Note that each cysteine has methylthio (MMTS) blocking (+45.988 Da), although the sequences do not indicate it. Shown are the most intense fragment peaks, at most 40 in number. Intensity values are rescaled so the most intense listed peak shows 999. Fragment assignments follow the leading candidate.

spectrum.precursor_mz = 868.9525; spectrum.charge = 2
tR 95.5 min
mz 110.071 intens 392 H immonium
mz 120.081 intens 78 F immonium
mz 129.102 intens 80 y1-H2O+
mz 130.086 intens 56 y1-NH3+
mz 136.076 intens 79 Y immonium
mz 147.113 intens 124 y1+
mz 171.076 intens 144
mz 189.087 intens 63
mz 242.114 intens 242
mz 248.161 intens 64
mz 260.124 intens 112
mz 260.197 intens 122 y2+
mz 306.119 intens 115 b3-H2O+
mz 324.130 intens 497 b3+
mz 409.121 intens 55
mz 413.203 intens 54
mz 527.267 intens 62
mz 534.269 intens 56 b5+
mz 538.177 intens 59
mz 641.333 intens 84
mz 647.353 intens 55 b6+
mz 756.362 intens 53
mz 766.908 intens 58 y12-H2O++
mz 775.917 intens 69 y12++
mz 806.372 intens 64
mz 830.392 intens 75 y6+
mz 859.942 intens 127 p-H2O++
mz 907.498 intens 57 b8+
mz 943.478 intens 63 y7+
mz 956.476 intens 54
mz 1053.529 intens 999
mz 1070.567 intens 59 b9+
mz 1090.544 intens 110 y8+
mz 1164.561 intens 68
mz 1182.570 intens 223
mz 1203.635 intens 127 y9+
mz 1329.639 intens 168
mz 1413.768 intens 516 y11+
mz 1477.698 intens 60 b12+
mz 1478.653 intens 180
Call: EGHPILFLYYEDLK
Probability correct: 99%
Other contenders: none
PTMs: none
Molecular formula: C84H121N17O23
Theoretical neutral mass: 1735.8821 Da
Explained intensity: 52%
Bonds covered: 9 of 13
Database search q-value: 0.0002
Organism: Rattus norvegicus
Observed mass: 1735.890 Da

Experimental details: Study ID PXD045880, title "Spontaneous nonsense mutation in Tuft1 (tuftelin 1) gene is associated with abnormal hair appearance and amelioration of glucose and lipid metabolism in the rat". The sample comes from Rattus norvegicus. Conditions of this sample: strain: BXH6 recombinant inbred; material: liver; genotype: Tuft1 nonsense mutant. Protease for the digest: trypsin. The instrument was Orbitrap Exploris 480, and the fragmentation method was HCD.